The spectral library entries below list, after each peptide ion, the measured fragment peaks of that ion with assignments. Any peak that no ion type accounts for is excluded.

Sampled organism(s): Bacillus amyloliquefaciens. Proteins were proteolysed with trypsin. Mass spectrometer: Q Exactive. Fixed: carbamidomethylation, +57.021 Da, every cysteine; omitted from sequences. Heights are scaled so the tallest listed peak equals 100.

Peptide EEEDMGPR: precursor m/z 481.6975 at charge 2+
102.055 / 47 = a1
104.053 / 10 = imm M
158.092 / 7 = y1-17
175.119 / 32 = y1
217.082 / 7 = internal ED-28
227.066 / 10 = internal ED-18
231.098 / 29 = a2
241.082 / 50 = b2-18
245.076 / 17 = internal ED
255.145 / 16 = y2-17
259.092 / 9 = b2
272.172 / 22 = y2
312.166 / 16 = y3-17
329.193 / 100 = y3
370.124 / 9 = b3-18
443.207 / 8 = y4-17
460.234 / 82 = y4
485.151 / 13 = b4-18
575.257 / 49 = y5
686.293 / 23 = y6-18
704.303 / 51 = y6
Certainty: near certain, 99%

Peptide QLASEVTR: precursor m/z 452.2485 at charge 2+
101.071 / 7 = a1
102.055 / 2 = imm E
131.082 / 6 = internal AS-28
141.066 / 7 = internal AS-18
158.092 / 3 = y1-17
159.077 / 3 = internal AS
175.119 / 23 = y1
189.087 / 2 = internal SE-28
199.072 / 2 = internal SE-18
214.155 / 23 = a2
217.082 / 3 = internal SE
224.140 / 14 = b2-18
225.123 / 6 = b2-17
242.149 / 3 = b2
259.140 / 8 = y2-17
270.110 / 3 = internal ASE-18
276.166 / 12 = y2
288.118 / 3 = internal ASE
296.160 / 9 = y5(2+)
313.187 / 2 = b3
358.210 / 3 = y3-17
375.234 / 26 = y3
443.244 / 26 = prec-18(2+)
486.268 / 2 = y4-18
504.279 / 23 = y4
573.296 / 3 = y5-18
591.310 / 51 = y5
644.332 / 3 = y6-18
662.346 / 100 = y6
775.420 / 17 = y7
Certainty: near certain, 99%

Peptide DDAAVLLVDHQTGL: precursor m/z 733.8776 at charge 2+
110.071 / 15 = imm H
132.102 / 5 = y1
187.072 / 7 = internal DA
189.124 / 6 = y2
203.066 / 4 = a2
231.061 / 36 = b2
242.150 / 4 = internal AAV
253.093 / 13 = internal DH
258.108 / 5 = internal DAA
274.102 / 7 = a3
284.197 / 15 = internal AVL
302.098 / 100 = b3
355.125 / 4 = b4-18
373.135 / 74 = b4
381.152 / 6 = internal DHQ
465.243 / 5 = internal LVDH
472.204 / 24 = b5
480.218 / 4 = internal VDHQ
482.202 / 6 = internal DHQT
555.288 / 14 = y5
585.289 / 13 = b6
670.312 / 18 = y6
751.372 / 4 = y7-18
769.383 / 17 = y7
865.455 / 6 = y8-17
882.464 / 15 = y8
995.542 / 23 = y9
1094.606 / 6 = y10
Certainty: near certain, 99%

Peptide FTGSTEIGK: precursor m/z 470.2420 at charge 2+
120.081 / 100 = imm F
129.102 / 17 = y1-18
130.086 / 17 = y1-17
147.113 / 20 = y1
159.075 / 4 = internal TG
204.134 / 16 = y2
221.128 / 26 = a2
249.122 / 5 = b2
317.218 / 14 = y3
616.327 / 24 = y6-18
691.359 / 24 = y7
792.407 / 16 = y8
Certainty: near certain, 99%

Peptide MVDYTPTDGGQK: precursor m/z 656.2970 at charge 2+
104.053 / 43 = imm M
129.102 / 17 = y1-18
130.086 / 11 = y1-17
136.075 / 22 = imm Y
147.113 / 18 = y1
203.121 / 98 = a2
231.116 / 28 = b2
247.108 / 3 = internal YT-18
251.103 / 15 = internal DY-28
258.143 / 4 = y2-17
265.117 / 10 = internal YT
279.099 / 4 = internal DY
332.192 / 5 = y3
346.144 / 36 = b3
362.135 / 3 = internal DYT-18
380.145 / 13 = internal DYT
389.215 / 33 = y4
504.242 / 13 = y5
556.238 / 9 = internal PTDGGQ
605.290 / 4 = y6
684.325 / 9 = y7-18
702.342 / 100 = y7
803.389 / 27 = y8
966.454 / 17 = y9
1063.467 / 4 = y10-18
1081.484 / 49 = y10
Certainty: near certain, 99%